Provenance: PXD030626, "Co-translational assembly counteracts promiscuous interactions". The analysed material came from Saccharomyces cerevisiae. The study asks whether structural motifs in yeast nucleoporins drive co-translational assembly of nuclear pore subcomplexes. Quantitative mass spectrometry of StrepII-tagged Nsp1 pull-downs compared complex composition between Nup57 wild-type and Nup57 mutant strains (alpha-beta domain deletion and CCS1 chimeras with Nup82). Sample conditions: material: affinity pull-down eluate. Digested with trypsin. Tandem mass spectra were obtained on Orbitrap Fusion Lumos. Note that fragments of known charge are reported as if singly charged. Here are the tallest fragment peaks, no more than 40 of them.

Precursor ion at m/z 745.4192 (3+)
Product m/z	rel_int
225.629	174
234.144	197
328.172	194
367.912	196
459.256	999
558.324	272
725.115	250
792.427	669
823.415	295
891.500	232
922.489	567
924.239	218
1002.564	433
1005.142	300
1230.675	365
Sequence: FKNSIVEALIDIVSFVPQSK
Match confidence: strong, 90%
Molecular formula: C104H168N24O30 | Precursor error: -0.0 ppm | Matched intensity: 59% | Protein's organism: Saccharomyces cerevisiae | Neutral mass: 2233.236 Da
Fragment ions:
| m/z | ion |
|---|---|
| 234.14 | y2 +SK |
| 459.26 | y4 +PQ |
| 558.32 | y5 +V |
| 792.43 | y7 +SF |
| 891.50 | y8 +V |
| 1002.56 | b9 |
| 1230.68 | b11 +ID |